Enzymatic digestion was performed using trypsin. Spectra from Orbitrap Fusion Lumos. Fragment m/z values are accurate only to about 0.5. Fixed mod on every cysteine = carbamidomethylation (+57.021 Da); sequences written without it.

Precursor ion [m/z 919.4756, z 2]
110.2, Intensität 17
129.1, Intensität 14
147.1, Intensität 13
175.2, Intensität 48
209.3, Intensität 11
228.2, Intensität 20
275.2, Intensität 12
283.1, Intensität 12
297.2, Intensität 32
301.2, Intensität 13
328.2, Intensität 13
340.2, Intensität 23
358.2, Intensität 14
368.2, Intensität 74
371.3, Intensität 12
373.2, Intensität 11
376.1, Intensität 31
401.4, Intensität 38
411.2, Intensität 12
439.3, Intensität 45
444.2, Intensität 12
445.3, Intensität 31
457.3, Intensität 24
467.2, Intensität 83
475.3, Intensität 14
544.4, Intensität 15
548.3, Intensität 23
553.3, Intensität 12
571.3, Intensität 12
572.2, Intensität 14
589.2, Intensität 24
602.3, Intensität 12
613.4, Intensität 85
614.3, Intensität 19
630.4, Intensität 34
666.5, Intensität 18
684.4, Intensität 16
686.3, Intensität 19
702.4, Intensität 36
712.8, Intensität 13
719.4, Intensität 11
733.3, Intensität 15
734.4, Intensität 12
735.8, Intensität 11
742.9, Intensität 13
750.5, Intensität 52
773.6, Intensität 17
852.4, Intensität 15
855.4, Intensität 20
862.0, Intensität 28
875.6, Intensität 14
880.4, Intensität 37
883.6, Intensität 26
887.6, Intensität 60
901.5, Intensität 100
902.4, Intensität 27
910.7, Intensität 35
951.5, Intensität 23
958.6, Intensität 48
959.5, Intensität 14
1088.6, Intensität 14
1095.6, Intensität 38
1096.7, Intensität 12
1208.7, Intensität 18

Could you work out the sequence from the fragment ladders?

The precursor ion at m/z 919.4756 carries charge 2+, so its neutral mass is 1836.937 Da.

y ladder as read from the C-terminus, with water plus a proton (19.018) as the base:
y1 175.2: +156.2 = R
y3 401.4: +226.2 = a gap that could be E + P, or L/I + L/I
y5 613.4: +212.0 = a gap that could be D + P, or L/I + V
y6 750.5: +137.1 = H
y7 887.6: +137.1 = H
y8 958.6: +71.0 = A
y9 1095.6: +137.0 = H
y10 1208.7: +113.1 = L/I
End of the y ladder to MH+: 629.2 = a gap, left open

b ladder, read from the N-terminal end, beginning with a proton (1.007):
b? 297.2: +296.2 = a gap, left open
b? 368.2: +71.0 = A
b? 467.2: +99.0 = V
b? 630.4: +163.2 = Y
b? 880.4: +250.0 = a gap that could be H + L/I, or S + Y
b? 951.5: +71.1 = A
b? 1088.6: +137.1 = H

Combined: <gap 296.2>AVYLHAHH<gap 212.0><gap 226.2>R. These steps give only the mass of each gap. Read L as L or I.

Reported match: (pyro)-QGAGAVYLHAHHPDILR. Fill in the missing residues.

296.2 Da is (pyro)-QGAG, whose residues add up to 296.112.
212.0 Da is PD, whose residues add up to 212.080.
226.2 Da is IL, whose residues add up to 226.168.
Total: 1836.938 Da calculated, 1836.937 Da from the precursor.

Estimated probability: 99%
Assigned peaks:
  110.2 immonium H
  175.2 y1
  297.2 b4
  340.2 a5
  368.2 b5
  401.4 y3
  439.3 a6
  467.2 b6
  548.3 y9++
  602.3 a7
  613.4 y5
  614.3 y5 13C
  630.4 b7
  686.3 y11++
  719.4 b14++
  750.5 y6
  880.4 b9
  887.6 y7
  910.7 precursor-H2O++
  951.5 b10
  958.6 y8
  959.5 y8 13C
  1088.6 b11
  1095.6 y9
  1096.7 y9 13C
  1208.7 y10